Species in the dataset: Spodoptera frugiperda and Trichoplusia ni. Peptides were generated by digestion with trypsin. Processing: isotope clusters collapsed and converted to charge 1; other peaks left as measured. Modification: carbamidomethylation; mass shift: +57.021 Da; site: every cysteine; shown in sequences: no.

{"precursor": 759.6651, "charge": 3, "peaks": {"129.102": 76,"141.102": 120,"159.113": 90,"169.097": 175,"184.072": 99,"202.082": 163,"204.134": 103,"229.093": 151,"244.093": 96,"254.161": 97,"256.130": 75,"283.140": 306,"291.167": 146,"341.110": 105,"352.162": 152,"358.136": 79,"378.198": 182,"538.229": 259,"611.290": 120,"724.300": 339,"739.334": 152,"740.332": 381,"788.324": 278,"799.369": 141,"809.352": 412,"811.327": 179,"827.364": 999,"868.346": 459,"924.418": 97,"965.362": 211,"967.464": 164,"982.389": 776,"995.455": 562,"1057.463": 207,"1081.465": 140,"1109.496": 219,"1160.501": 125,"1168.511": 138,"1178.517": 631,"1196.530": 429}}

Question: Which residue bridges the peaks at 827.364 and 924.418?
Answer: Delta = 97.054; match: proline (P) (residue mass 97.053).

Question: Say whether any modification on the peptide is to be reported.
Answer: No, none.

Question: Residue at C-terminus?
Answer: That is lysine (K).

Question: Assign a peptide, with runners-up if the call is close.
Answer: RPNNEESPANSVNGSGECSSGK - 0.99

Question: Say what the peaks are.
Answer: 129.102: y1-H2O; 141.102: PA-CO internal; 169.097: PA internal; 184.072: NS-H2O internal; 202.082: NS internal; 204.134: y2; 229.093: NN internal; 244.093: NE internal; 254.161: b2; 256.130: SPA internal; 283.140: PAN internal; 291.167: y3; 358.136: NNE internal; 378.198: y4; 538.229: y5; 611.290: b5; 724.300: y7; 740.332: b6; 799.369: a7; 809.352: b7-H2O; 811.327: y8; 827.364: b7; 868.346: y9; 924.418: b8; 965.362: y10-NH3; 967.464: a9; 982.389: y10; 995.455: b9; 1081.465: y11; 1109.496: b10; 1178.517: b11-H2O; 1196.530: b11

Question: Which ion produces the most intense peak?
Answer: m/z 827.364: b7, the first 7 residues (RPNNEES), charge 1+.

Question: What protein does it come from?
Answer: Polycomb protein Scm (LOC118276247, A0A9R0EQA2, Spodoptera frugiperda), residues 519 to 540 (other genes whose proteins hold it: 1).